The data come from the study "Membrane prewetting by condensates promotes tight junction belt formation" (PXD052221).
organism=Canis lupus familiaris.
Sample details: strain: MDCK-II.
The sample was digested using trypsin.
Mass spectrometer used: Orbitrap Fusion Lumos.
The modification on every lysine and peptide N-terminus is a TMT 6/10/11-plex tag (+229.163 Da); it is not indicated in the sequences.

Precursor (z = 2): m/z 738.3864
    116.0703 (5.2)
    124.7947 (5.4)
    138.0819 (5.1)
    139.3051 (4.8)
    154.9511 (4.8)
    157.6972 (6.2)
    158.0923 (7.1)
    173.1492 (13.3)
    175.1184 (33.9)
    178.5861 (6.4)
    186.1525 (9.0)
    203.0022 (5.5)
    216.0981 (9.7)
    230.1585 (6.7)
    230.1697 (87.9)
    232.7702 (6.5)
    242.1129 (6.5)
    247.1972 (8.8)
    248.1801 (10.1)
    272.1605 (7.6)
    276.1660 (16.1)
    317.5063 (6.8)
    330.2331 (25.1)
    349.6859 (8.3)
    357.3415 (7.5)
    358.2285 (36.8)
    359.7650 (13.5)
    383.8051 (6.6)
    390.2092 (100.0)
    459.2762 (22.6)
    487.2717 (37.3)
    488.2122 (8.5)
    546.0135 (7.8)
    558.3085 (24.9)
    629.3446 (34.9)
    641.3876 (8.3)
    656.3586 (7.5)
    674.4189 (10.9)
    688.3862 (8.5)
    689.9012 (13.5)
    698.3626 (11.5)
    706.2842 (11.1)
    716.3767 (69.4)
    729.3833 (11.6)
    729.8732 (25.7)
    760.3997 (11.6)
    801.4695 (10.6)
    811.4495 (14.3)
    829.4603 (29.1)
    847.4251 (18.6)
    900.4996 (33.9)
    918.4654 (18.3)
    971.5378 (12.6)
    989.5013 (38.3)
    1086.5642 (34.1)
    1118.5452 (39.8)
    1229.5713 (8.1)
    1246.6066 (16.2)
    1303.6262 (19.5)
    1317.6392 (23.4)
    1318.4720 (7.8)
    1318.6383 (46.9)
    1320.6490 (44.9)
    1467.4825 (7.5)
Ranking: {"QEAASLAADNTR": "99%"}
Modifications: only the fixed ones
Monoisotopic mass: 1474.7579 Da
Matched intensity: 69%
Bonds covered: 11 of 11
Taxon: Canis lupus
Observed mass: 1474.758 Da
Peak identities:
390.2092: y3
230.1697: tag ion
716.3767: b5
1118.5452: y11
989.5013: y10
487.2717: b2
358.2285: b1
629.3446: b4
1086.5642: b9
175.1184: y1
900.4996: b7
829.4603: b6
729.8732: precursor-NH3 2+
330.2331: a1
558.3085: b3
459.2762: a2
847.4251: y8
918.4654: y9
276.1660: y2
811.4495: b6-H2O
971.5378: b8
729.3833: precursor-H2O 2+
760.3997: y7
698.3626: b5-H2O
801.4695: a6
216.0981: int. NT
688.3862: a5
488.2122: y4-NH3
272.1605: int. ASL
158.0923: y1-NH3